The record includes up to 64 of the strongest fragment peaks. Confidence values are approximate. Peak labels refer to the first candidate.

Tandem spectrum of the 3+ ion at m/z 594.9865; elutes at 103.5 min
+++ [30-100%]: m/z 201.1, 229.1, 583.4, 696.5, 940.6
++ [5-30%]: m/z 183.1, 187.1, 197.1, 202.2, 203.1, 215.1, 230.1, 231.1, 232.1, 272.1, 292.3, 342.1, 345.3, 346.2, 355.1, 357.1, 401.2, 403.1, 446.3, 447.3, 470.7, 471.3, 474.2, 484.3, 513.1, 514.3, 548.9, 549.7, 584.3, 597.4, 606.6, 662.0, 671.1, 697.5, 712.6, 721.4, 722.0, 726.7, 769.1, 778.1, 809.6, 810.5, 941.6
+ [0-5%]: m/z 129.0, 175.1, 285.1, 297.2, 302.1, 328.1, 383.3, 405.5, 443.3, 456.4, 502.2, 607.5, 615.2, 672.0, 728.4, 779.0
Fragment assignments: {"175.1": "y1 +R", "345.3": "y3 +IG", "446.3": "y4 +T", "583.4": "y5 +H", "292.3": "y5^2+", "696.5": "y6 +L", "809.6": "y7 +L", "940.6": "y8 +M", "470.7": "y8^2+", "548.9": "y10^2+ +GV", "606.6": "y11^2+ +D", "671.1": "y12^2+ +E", "721.4": "y13^2+ +T", "778.1": "y14^2+ +L", "229.1": "b2 +DL", "443.3": "b4 +LT", "215.1": "y2-17", "662.0": "y12-18^2+", "769.1": "y14-18^2+", "201.1": "a2", "447.3": "y4 isotope", "584.3": "y5 isotope", "697.5": "y6 isotope", "810.5": "y7 isotope", "941.6": "y8 isotope"}
Possible peptides:
1. DLLTEDGVMLLHTIGR | confident
Modified residues: none
Chemical formula: C77H131N21O25S
Calculated mass: 1781.9346 Da

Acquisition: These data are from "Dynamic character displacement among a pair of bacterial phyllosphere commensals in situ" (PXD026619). Organisms in this study: Rhizobium sp. Leaf68 and Sphingomonas sp. Leaf257. Two leaf commensal bacteria, Sphingomonas Leaf257 and Rhizobium Leaf68, were recovered from Arabidopsis phyllosphere after mono- or co-colonization and their proteomes compared. Growth on agar served as a reference to in planta conditions. The aim was to test whether co-occurrence shifts proteome allocation. Protein cleavage by trypsin. Fragmentation by HCD; spectra measured on Orbitrap Fusion. Fragment tolerance: 0.5 m/z.